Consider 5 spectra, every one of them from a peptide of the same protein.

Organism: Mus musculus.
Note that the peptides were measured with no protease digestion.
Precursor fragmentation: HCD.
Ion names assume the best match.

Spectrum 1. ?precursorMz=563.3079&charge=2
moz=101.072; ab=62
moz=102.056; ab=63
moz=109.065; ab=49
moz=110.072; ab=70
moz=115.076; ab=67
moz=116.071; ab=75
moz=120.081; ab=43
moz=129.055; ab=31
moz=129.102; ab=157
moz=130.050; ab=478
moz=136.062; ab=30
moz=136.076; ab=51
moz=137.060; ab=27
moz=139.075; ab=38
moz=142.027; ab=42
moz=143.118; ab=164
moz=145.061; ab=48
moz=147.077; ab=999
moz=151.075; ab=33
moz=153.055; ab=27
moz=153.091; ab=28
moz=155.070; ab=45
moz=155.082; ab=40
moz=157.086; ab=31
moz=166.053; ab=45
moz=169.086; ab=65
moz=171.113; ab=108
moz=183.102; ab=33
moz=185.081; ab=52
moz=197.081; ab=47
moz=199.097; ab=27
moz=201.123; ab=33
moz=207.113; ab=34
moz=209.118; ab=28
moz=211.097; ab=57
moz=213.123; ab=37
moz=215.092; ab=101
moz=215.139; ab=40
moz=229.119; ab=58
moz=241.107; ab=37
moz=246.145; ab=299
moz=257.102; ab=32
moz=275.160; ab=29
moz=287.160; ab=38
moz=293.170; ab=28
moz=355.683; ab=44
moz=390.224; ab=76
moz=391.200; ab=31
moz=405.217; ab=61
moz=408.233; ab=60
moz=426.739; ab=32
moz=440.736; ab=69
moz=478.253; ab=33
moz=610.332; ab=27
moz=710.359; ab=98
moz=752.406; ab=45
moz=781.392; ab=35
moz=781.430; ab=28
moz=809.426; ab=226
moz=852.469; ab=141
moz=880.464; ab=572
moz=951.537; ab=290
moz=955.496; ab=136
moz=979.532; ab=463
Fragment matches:
147.077 y1
246.145 y2
955.496 y10
478.253 y10++
171.113 b2
610.332 b6
752.406 b8
809.426 b9
405.217 b9++
880.464 b10
440.736 b10++
979.532 b11
130.050 y1-NH3
229.119 y2-NH3
143.118 a2
781.430 a9
852.469 a10
951.537 a11
101.072 Imm-Q
102.056 Imm-E
Likeliest peptide: AVPRGEAAGAVQ, high

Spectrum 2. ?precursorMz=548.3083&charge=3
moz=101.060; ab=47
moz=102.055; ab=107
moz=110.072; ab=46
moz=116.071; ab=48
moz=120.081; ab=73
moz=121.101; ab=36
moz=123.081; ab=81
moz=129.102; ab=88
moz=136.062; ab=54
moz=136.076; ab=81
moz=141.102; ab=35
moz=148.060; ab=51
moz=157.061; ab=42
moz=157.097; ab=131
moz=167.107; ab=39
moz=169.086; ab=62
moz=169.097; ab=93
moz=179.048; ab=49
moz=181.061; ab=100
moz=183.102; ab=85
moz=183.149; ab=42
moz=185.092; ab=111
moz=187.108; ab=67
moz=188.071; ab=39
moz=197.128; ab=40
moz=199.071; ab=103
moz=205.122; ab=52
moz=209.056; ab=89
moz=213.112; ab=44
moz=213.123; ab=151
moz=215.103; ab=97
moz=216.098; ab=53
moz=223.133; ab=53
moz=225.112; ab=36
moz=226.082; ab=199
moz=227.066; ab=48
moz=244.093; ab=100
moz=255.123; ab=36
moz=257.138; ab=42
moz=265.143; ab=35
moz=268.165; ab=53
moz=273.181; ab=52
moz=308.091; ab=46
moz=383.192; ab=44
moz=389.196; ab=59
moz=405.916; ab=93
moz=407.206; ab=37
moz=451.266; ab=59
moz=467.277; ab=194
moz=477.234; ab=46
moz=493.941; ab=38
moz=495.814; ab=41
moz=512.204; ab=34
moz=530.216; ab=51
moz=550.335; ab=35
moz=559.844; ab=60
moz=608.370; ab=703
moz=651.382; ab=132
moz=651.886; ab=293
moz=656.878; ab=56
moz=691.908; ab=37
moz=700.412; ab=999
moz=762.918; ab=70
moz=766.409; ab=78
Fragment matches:
116.071 y1
213.123 y2
495.814 y9++
559.844 y10++
608.370 y11++
651.886 y12++
700.412 y13++
467.277 y13+++
244.093 b2
226.082 b2-H2O
227.066 b2-NH3
102.055 a1
216.098 a2
141.102 int AP-CO
157.097 int PS-CO
169.097 int AP
185.092 int PS
Likeliest peptide: ENPSPQAPARRLLPP, high

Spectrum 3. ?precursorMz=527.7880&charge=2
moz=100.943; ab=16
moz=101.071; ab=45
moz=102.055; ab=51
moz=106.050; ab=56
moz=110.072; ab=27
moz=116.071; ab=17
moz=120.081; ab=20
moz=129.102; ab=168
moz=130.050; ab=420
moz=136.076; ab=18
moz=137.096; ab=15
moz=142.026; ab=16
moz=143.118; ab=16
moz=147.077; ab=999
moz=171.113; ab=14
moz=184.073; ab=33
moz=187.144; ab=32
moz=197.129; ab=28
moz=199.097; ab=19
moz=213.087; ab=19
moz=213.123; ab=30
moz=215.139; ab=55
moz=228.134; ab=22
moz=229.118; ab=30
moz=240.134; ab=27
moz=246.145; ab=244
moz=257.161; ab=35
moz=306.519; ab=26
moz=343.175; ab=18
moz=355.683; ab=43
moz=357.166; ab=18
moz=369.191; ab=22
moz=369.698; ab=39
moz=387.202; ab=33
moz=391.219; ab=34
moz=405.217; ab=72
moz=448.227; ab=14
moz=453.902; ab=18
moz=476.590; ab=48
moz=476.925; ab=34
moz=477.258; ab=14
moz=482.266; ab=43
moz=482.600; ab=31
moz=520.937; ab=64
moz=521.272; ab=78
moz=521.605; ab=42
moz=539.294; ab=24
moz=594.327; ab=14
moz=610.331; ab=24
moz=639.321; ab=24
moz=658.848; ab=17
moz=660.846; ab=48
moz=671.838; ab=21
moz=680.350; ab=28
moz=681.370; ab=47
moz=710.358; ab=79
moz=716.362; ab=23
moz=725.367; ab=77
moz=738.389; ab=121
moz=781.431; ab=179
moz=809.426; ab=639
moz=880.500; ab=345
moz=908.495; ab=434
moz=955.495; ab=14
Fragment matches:
147.077 y1
246.145 y2
955.495 y10
197.129 b2
539.294 b5
610.331 b6
681.370 b7
738.389 b8
369.698 b8++
809.426 b9
405.217 b9++
908.495 b10
130.050 y1-NH3
228.134 y2-H2O
229.118 y2-NH3
781.431 a9
880.500 a10
143.118 int AV-CO
171.113 int AV
343.175 int RGE
101.071 Imm-Q
102.055 Imm-E
Likeliest peptide: VPRGEAAGAVQ, high

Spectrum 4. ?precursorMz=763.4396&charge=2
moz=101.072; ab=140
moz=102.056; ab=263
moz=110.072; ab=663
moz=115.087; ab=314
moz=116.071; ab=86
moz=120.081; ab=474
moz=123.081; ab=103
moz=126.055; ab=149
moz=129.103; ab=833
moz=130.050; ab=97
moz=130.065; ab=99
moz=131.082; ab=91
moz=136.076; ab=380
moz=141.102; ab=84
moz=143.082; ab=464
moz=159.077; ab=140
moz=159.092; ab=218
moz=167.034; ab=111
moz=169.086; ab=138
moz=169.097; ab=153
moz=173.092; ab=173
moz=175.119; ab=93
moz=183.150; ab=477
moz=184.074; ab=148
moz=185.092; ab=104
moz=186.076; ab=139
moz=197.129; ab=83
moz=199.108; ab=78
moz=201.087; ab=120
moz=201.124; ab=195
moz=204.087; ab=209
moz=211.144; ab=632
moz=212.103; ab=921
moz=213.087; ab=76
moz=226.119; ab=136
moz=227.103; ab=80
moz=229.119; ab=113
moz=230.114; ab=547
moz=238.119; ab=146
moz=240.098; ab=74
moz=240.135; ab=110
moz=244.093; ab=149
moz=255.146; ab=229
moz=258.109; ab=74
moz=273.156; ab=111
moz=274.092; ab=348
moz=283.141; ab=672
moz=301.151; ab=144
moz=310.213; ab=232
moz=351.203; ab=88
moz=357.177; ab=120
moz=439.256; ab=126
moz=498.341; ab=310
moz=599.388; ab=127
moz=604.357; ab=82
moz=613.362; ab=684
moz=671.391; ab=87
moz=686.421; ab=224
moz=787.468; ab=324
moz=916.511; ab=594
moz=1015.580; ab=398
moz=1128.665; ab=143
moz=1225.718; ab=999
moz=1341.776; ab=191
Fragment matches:
498.341 y4
599.388 y5
686.421 y6
787.468 y7
916.511 y8
1015.580 y9
1128.665 y10
1225.718 y11
613.362 y11++
143.082 b2
230.114 b3
301.151 b4
604.357 y11-H2O++
212.103 b3-H2O
283.141 b4-H2O
115.087 a2
273.156 a4
131.082 int AS-CO
141.102 int AP-CO
159.077 int AS
169.097 int AP
183.150 int PL-CO
199.108 int TP
201.124 int VE-CO
211.144 int PL
229.119 int VE
310.213 int PLV
439.256 int PLVE
102.056 Imm-E
Likeliest peptide: AASAPLVETSTPLRL, high

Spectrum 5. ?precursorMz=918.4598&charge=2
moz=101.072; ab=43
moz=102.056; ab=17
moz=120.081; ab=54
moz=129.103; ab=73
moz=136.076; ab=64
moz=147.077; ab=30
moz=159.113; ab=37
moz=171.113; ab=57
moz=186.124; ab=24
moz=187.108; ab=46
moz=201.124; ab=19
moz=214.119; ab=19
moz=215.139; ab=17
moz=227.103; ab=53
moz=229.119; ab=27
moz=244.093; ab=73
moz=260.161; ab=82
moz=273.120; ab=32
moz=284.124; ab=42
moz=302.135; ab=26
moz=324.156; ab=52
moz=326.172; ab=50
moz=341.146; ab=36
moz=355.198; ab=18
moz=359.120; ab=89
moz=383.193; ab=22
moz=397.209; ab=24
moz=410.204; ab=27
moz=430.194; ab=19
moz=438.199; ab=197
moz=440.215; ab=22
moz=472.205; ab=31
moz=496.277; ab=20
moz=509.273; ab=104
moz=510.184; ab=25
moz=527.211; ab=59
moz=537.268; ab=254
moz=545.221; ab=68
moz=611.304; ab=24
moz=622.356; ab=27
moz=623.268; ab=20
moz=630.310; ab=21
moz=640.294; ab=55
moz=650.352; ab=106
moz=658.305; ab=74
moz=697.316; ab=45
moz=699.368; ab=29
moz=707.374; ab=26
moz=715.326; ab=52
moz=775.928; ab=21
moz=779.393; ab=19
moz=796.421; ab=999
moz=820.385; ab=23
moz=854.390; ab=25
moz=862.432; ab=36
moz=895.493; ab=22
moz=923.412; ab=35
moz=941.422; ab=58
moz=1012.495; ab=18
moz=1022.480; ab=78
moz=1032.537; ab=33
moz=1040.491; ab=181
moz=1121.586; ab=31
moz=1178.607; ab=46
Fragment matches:
147.077 y2
260.161 y3
699.368 y7
796.421 y8
895.493 y9
1121.586 y11
1178.607 y12
187.108 b2
302.135 b3
430.194 b4
545.221 b5
658.305 b6
715.326 b7
941.422 b9
1040.491 b10
779.393 y8-NH3
284.124 b3-H2O
527.211 b5-H2O
640.294 b6-H2O
697.316 b7-H2O
923.412 b9-H2O
1022.480 b10-H2O
159.113 a2
630.310 a6
1012.495 a10
171.113 int LG
186.124 int NV-CO
201.124 int DL-CO
214.119 int NV
227.103 int PE
229.119 int DL
244.093 int DQ
324.156 int PPE
326.172 int PEV
341.146 int PEN
359.120 int DQD
383.193 int DLGP
397.209 int LGPE
438.199 int PPEN
440.215 int PENV
472.205 int DQDL
537.268 int PPENV
650.352 int PPENVL
101.072 Imm-Q
102.056 Imm-E
Likeliest peptide: SVDQDLGPEVPPENVLGA, high

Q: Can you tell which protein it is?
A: ProSAAS (Pcsk1n, Q9QXV0).

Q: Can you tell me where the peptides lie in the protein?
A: AASAPLVETSTPLRL (45-59), AVPRGEAAGAVQ (62-73), VPRGEAAGAVQ (63-73), SVDQDLGPEVPPENVLGA (219-236), ENPSPQAPARRLLPP (244-258).

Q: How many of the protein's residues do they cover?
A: In residues: 60 of 258, or 23%.